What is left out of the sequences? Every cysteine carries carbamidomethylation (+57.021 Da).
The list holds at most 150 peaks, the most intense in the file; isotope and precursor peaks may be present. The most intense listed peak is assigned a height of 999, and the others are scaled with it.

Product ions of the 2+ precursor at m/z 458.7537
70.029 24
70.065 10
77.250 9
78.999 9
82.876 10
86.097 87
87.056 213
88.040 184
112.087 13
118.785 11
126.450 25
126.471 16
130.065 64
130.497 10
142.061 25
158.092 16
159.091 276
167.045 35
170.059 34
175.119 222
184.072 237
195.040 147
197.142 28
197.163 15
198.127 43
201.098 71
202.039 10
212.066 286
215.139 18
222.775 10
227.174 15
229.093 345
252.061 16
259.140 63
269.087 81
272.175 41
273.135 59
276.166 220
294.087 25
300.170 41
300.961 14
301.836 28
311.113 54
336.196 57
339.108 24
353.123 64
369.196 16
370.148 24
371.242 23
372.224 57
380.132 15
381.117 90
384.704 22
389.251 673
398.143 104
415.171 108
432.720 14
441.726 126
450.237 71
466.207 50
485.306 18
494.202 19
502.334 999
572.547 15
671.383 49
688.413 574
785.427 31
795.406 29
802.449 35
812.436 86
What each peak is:
y1 +R: 175.12
y2 +T: 276.17
y3 +L: 389.25
y4 +L: 502.33
y5 +W: 688.41
y6 +N: 802.45
b2 +NN: 229.09
b3 +W: 415.17
y1-NH3: 158.09
y2-NH3: 259.14
y3-H2O: 371.24
y3-NH3: 372.22
y4-NH3: 485.31
y5-NH3: 671.38
y5-NH3++: 336.20
y6-NH3: 785.43
b2-NH3: 212.07
b3-NH3: 398.14
a1: 87.06
a2: 201.10
prec-NH3++: 450.24
internal LT: 215.14
internal LL: 227.17
internal WL-CO: 272.18
internal WL: 300.17
immonium L/I: 86.10
immonium R-NH3: 112.09
immonium W: 159.09
ID: NNWLLTR, probability 0.99
Elemental formula: C41H65N13O11; Calculated monoisotopic mass: 915.4926 Da; Matched intensity: 72%; Bond coverage: 6 of 6; Species: Sordaria macrospora; Observed mass: 915.493 Da; Peptide ends: one end was not made by the enzyme; Order not shown by the fragments: none

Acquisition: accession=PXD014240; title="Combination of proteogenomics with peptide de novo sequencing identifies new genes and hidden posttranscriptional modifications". Organism(s): Sordaria macrospora. Sample details: strain: R19027 (wild type); genotype: wild type; genome: PRJNA391581; material: mycelium; time: 7 days; medium: BMM liquid medium; method: trypsin digestion, pH 8. Digestion of the proteins employed trypsin.